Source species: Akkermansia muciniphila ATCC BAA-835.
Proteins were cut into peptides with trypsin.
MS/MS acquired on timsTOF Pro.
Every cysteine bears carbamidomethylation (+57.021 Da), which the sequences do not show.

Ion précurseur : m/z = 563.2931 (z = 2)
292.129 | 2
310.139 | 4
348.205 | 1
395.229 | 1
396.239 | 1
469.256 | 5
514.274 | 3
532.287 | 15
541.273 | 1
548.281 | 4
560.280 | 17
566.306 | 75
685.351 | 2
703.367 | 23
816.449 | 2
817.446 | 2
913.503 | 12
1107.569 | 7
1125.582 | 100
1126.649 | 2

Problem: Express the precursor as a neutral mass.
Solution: The expression (m/z − 1.00728) × 2 evaluates to 1124.572 Da.

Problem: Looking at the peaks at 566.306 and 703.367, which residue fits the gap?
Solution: Subtraction gives 137.061, which matches the residue mass of histidine (H) (137.059).

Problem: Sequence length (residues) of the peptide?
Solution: It contains 9 residues.

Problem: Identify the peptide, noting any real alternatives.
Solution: [Gln->pyro-Glu]-QTPLHPFFR, 0.99

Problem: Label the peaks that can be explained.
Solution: 469.256 y3 | 566.306 y4 | 703.367 y5 | 816.449 y6 | 913.503 y7 | 310.139 b3 | 560.280 b5 | 292.129 b3-18 | 532.287 a5 | 1125.582 precursor | 817.446 y6 M+1

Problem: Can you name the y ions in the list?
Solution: y3, y4, y5, y6 and y7.

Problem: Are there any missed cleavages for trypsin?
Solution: It has none.

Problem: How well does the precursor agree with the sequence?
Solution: Theoretical m/z 563.2956; mass error -4.5 ppm.

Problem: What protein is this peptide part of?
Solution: Tetratricopeptide TPR_2 repeat protein (Amuc_0025, B2UL83), residues 429 to 437.